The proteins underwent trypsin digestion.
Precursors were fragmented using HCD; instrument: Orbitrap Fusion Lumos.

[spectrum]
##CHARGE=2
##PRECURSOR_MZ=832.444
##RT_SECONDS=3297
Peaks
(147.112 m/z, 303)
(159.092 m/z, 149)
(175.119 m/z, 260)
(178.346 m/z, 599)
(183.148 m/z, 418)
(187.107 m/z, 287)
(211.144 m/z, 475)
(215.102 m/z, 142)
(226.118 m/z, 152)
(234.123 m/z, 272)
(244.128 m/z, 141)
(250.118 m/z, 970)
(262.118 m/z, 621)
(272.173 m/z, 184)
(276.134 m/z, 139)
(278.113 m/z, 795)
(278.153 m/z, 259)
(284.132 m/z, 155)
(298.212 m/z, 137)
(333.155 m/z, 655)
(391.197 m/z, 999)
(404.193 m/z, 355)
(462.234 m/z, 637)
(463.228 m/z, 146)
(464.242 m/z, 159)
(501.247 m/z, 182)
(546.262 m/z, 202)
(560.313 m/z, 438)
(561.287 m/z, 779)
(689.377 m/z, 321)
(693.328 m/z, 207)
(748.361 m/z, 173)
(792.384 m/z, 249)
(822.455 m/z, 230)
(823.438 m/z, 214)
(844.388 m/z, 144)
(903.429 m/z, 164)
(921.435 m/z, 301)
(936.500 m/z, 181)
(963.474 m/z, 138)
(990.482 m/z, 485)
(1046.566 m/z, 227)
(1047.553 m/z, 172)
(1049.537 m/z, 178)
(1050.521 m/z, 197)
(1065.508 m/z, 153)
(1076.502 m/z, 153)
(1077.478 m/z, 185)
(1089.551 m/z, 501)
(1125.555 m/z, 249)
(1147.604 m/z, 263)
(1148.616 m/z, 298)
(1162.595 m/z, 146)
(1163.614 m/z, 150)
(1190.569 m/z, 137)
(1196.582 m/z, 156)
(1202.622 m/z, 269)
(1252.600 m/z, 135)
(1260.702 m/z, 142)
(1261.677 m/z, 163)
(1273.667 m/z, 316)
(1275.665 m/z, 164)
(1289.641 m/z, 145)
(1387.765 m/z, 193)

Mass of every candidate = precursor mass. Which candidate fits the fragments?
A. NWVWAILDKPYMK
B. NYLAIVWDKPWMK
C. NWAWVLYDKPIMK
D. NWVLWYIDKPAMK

Candidate B.

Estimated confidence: fairly confident
What each peak is: 391.197 b3; 250.118 a2; 278.113 b2; 561.287 y4; 462.234 b4; 1089.551 y8; 990.482 y7; 689.377 y5; 1273.667 y10; 147.112 y1; 1202.622 y9; 278.153 y2; 823.438 p-H2O 2+; 159.092 W immonium; 298.212 internal LAI